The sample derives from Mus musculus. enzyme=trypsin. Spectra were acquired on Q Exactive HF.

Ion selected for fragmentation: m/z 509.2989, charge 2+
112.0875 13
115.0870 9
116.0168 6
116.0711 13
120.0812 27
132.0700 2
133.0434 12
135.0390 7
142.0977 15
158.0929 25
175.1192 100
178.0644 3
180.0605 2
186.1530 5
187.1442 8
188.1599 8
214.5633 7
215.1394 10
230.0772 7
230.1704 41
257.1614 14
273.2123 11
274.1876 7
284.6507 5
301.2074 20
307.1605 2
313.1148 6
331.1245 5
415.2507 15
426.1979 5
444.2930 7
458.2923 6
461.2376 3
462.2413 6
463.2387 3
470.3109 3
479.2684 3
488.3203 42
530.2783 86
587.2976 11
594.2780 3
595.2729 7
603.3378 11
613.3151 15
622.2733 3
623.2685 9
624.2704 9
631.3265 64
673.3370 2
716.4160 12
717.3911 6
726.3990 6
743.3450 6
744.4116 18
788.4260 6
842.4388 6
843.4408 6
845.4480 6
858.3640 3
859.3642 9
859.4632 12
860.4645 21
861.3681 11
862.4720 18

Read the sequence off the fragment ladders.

Neutral mass 1016.583 Da (precursor m/z 509.2989, 2+).

y series, reading in from the C-terminus, initial value water plus a proton (19.018):
y1 175.1192: +156.1014 = R
y2 274.1876: +99.0684 = V
y4 488.3203: +214.1327 = maybe L/I + T; order not shown
y6 717.3911: +229.0708 = maybe D + N; order not shown
Delta mass, final y ion to intact peptide (MH+): 300.20 = A with the terminal +229.16

Series: b; read from: N-terminus; start: a proton (1.007):
b1 301.2074: +300.2001 = A with the terminal +229.16
b2 415.2507: +114.0433 = N
b3 530.2783: +115.0276 = D
b4 631.3265: +101.0482 = T
b5 744.4116: +113.0851 = L/I
Going from the last b ion to the whole peptide (MH+ minus water): 255.17 = maybe R + V; order not shown

Record: peptide [TMT6plex]-ANDTIVR, matched; mass 1016.582 Da, calculated. Telling L from I takes more than these masses.

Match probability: 99%
Annotated peaks:
- imm(R-NH3), 112.0875
- y1-NH3, 158.0929
- y1, 175.1192
- TI-CO internal, 187.1442
- TI internal, 215.1394
- ND internal, 230.0772
- cleaved tag, 230.1704
- y2-NH3, 257.1614
- a1, 273.2123
- y2, 274.1876
- b1, 301.2074
- NDT-H2O internal, 313.1148
- NDT internal, 331.1245
- b2, 415.2507
- y4-H2O, 470.3109
- y4, 488.3203
- b3, 530.2783
- b4-H2O, 613.3151
- b4, 631.3265
- a5, 716.4160
- y6, 717.3911
- b5-H2O, 726.3990
- b5, 744.4116